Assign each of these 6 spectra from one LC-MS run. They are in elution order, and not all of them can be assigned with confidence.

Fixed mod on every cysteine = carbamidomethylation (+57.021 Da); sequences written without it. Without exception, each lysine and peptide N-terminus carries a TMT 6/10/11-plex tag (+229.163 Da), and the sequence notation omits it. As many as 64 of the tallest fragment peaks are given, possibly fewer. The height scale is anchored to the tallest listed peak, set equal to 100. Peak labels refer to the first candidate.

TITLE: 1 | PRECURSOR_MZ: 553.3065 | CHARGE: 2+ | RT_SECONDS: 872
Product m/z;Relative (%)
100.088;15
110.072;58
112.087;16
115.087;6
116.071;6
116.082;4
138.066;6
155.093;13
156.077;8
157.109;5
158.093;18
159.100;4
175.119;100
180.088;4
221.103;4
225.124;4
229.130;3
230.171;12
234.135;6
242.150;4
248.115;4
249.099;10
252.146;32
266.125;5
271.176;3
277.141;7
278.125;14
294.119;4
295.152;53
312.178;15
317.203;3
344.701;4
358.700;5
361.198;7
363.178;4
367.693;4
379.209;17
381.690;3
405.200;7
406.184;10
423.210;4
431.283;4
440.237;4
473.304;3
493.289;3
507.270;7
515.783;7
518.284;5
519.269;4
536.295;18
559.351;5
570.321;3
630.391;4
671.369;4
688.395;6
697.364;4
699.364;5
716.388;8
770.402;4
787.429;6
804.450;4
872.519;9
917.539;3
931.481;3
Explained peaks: no ion series assigned
Interpretation: unidentified

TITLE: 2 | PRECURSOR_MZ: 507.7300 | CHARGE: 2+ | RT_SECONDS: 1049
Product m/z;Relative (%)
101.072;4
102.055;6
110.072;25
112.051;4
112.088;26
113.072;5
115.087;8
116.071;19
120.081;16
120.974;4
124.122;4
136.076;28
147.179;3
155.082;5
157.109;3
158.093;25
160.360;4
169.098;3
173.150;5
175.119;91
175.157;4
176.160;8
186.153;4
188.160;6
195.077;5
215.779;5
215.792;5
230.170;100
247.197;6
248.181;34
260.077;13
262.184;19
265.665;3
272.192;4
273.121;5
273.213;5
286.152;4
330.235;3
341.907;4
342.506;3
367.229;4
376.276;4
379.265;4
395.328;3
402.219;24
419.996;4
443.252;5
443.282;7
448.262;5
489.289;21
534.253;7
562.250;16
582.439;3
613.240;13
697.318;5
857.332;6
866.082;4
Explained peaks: no ion series assigned
Interpretation: no reliable match

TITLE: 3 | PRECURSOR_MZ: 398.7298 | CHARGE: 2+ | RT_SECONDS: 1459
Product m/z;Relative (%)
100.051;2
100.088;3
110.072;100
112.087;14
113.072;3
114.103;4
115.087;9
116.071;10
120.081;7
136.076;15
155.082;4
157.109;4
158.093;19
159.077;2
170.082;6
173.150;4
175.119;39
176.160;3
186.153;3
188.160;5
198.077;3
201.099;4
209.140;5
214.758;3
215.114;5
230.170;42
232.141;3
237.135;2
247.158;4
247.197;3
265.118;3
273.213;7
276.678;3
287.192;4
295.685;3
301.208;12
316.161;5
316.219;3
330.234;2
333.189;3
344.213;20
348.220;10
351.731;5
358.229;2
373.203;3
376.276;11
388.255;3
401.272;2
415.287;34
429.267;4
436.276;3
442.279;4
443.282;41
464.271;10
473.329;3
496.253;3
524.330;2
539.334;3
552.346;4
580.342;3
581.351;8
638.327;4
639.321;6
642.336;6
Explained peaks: no ion series assigned
Interpretation: no reliable match

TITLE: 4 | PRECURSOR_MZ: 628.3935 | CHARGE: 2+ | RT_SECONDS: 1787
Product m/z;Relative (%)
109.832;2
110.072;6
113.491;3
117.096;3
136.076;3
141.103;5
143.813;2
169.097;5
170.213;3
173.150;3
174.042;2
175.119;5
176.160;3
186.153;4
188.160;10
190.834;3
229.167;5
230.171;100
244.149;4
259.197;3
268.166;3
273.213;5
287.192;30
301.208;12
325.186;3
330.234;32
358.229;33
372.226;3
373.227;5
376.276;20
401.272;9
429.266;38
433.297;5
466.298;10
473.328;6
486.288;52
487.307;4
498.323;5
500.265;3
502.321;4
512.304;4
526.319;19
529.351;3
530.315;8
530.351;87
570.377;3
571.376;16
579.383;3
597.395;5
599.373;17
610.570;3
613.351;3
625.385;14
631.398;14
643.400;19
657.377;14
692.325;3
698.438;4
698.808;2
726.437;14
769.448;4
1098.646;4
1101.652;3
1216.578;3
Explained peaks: y1 +K 376.28 | y2 +G 433.30 | y3 +P 530.35 | y4 +T 631.40 | b1 +G 287.19 | b2 +A 358.23 | b4 +PA 526.32 | b5 +V 625.39 | b6 +T 726.44 | a1 259.20 | a2 330.23 | a4 498.32 | a5 597.40 | a6 698.44 | int PAV 268.17 | cleaved tag 230.17
Interpretation: GAPAVTPGK
Posterior probability: 0.90
Calculated monoisotopic mass: 1254.7702 Da
Taxon: Mus musculus

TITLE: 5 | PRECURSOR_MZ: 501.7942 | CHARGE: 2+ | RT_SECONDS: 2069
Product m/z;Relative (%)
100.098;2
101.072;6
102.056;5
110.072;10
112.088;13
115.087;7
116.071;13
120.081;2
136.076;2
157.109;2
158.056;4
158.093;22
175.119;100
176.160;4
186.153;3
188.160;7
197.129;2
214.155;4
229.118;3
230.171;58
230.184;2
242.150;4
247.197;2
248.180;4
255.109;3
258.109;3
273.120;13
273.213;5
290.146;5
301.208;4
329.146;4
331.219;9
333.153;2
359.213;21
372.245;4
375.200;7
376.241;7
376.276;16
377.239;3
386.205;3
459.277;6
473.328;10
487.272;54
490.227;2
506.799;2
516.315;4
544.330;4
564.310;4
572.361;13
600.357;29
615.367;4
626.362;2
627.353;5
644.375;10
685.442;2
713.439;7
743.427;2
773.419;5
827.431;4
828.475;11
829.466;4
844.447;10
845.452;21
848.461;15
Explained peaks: no ion series assigned
Interpretation: unassigned

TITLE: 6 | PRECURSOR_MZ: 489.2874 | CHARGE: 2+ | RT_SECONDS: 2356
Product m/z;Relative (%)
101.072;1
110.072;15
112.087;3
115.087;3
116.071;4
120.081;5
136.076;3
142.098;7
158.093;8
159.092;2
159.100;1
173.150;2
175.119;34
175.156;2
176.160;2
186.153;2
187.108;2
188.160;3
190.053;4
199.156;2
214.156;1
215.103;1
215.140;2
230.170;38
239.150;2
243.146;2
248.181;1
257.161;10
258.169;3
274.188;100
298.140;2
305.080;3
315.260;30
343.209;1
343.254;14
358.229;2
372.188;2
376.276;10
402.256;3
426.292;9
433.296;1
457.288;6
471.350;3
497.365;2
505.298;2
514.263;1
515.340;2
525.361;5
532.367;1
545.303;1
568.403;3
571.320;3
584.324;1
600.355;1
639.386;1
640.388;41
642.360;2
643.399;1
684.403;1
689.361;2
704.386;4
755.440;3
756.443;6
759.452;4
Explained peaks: no ion series assigned
Interpretation: no reliable match

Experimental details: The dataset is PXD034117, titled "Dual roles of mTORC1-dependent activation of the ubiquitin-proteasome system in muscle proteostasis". Source species: Mus musculus. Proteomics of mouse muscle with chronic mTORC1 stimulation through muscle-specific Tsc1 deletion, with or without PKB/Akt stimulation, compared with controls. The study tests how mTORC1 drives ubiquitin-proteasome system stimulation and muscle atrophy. Conditions of this sample: material: skeletal muscle. Protein digestion was performed with trypsin. Instrument: Q Exactive HF.